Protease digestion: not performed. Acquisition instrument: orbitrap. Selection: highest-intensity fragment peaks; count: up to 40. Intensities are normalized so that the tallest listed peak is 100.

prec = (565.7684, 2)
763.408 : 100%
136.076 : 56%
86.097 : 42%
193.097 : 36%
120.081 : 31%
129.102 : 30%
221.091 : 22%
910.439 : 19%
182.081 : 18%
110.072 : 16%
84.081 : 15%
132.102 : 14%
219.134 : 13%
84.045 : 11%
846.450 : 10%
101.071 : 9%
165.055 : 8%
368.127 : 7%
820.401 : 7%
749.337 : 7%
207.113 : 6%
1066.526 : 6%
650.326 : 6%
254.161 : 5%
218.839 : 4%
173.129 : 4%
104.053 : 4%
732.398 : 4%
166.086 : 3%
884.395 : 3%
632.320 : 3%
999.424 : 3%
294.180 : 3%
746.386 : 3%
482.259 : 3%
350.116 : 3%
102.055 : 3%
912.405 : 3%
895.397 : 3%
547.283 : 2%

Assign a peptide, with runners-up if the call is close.
GYM[Oxidation]PRQYSL [very high]

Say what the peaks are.
763.408 y6
136.076 imm Y
86.097 imm L/I
193.097 a2
221.091 b2
910.439 y7
132.102 y1
219.134 y2
84.045 imm Q-NH3
846.450 y7-CH4SO
101.071 imm Q
368.127 b3
749.337 b6
254.161 int(PR)
104.053 imm M
999.424 b8
746.386 y6-NH3
350.116 b3-H2O
912.405 b7

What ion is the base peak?
mz=763.408; ion=y6; description=the last 6 residues (PRQYSL), charge 1+

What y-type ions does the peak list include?
y1, y2, y6 and y7.